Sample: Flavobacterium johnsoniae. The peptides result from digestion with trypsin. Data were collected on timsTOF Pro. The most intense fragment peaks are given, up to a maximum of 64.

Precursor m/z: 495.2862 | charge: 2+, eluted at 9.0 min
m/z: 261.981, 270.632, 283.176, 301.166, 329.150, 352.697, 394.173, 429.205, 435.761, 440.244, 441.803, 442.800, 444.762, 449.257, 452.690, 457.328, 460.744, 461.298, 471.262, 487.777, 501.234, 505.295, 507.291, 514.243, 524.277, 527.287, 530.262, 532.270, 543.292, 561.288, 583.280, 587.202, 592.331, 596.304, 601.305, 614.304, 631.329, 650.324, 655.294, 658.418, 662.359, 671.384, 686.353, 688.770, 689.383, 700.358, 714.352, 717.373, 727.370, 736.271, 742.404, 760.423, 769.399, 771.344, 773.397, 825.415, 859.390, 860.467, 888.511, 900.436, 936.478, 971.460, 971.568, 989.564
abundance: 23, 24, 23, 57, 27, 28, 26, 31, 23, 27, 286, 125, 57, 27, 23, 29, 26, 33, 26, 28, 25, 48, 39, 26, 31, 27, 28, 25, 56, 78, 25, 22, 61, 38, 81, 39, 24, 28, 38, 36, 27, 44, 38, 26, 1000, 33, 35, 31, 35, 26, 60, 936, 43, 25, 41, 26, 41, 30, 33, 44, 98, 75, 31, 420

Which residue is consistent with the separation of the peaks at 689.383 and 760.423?
The two peaks differ by 71.040; this matches alanine (A), residue mass 71.037.

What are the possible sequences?
TKAPSSGTLK
Confidence: 99%
Other contenders: none found

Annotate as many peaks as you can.
283.176 -> b3-H2O+; 435.761 -> y9-H2O++; 444.762 -> y9++; 505.295 -> y5+; 592.331 -> y6+; 689.383 -> y7+; 742.404 -> y8-H2O+; 760.423 -> y8+; 888.511 -> y9+; 989.564 -> prec+